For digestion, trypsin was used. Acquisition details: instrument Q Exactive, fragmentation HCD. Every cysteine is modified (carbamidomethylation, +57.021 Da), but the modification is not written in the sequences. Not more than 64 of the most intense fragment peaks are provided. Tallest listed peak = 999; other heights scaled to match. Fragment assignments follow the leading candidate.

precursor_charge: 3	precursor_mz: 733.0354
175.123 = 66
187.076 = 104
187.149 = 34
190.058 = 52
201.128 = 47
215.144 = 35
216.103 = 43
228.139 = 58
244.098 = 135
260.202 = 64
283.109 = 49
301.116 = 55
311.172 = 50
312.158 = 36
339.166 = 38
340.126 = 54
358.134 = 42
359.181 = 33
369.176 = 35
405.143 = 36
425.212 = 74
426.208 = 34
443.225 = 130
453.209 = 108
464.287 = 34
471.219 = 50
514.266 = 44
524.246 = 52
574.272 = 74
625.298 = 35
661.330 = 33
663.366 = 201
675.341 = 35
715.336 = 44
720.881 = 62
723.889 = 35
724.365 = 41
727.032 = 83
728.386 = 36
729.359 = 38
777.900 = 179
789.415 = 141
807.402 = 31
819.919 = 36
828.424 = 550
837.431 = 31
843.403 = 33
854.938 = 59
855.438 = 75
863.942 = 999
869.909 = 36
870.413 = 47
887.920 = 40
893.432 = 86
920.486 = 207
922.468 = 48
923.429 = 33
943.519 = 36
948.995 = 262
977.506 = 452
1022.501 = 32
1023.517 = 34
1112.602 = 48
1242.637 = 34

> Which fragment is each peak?
301.116 b4+; 340.126 b5-H2O+; 358.134 b5+; 426.208 int(DGRP); 443.225 a6+; 453.209 b6-H2O+; 464.287 y4+; 471.219 b6+; 524.246 b7-H2O+; 625.298 b8-H2O+; 663.366 y12++; 720.881 y13++; 727.032 precursor-H2O+++; 777.900 y14++; 819.919 y15-NH3++; 828.424 y15++; 854.938 y16-H2O++; 855.438 y16-NH3++; 863.942 y16++; 920.486 y17++; 948.995 y18++; 977.506 y19++; 1112.602 y10+

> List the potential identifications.
GGEGGLATNDGRPTSVTYGFLK (0.99)

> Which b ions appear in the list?
b4, b5 and b6.

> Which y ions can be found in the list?
y4, y10, y12, y13, y14, y15, y16, y17, y18 and y19.